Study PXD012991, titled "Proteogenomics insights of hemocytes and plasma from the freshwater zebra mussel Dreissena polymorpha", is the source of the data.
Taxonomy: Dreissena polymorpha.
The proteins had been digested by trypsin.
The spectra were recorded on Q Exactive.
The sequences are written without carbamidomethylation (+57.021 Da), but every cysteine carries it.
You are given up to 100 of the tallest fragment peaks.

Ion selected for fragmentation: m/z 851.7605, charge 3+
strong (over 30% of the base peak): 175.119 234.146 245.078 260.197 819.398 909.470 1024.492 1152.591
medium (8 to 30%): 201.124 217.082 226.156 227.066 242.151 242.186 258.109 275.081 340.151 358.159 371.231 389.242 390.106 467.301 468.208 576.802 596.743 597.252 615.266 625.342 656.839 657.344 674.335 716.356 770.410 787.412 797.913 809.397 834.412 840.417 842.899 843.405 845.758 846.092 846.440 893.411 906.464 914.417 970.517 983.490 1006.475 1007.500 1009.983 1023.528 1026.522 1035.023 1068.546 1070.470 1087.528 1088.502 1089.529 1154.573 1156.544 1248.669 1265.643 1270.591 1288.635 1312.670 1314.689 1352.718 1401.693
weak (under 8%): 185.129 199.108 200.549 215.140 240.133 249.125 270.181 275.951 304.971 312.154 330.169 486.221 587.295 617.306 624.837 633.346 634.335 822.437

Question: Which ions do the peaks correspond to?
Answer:
m/z 201.124: int. LS
m/z 217.082: a2
m/z 227.066: b2-H2O
m/z 242.151: int. LQ
m/z 242.186: y2-H2O
m/z 245.078: b2
m/z 258.109: int. QE
m/z 260.197: y2
m/z 330.169: a3
m/z 340.151: b3-H2O
m/z 358.159: b3
m/z 371.231: y3-H2O
m/z 389.242: y3
m/z 468.208: b4-H2O
m/z 486.221: b4
m/z 576.802: y10++
m/z 597.252: b5-H2O
m/z 615.266: b5
m/z 624.837: y11-NH3++
m/z 625.342: y11-NH3++ isotope
m/z 633.346: y11++
m/z 797.913: y14++
m/z 822.437: y7
m/z 845.758: precursor-H2O+++
m/z 846.092: precursor-NH3+++
m/z 846.440: y15-H2O++
m/z 909.470: y8
m/z 1006.475: y9-H2O
m/z 1024.492: y9
m/z 1070.470: b9-H2O
m/z 1089.529: y19-H2O++
m/z 1152.591: y10
m/z 1248.669: y11-NH3
m/z 1270.591: b11-H2O
m/z 1352.718: y12
m/z 1401.693: b12

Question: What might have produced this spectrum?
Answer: EDLQEKTDELSLKDSTNAFEIK
Estimated probability: 99%

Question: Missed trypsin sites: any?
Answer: After K6 and K13; 2 in total.

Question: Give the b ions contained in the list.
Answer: b2, b3, b4, b5 and b12.

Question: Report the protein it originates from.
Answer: Uncharacterized protein (DPMN_015265, A0A9D4NB96), residues 202 to 223.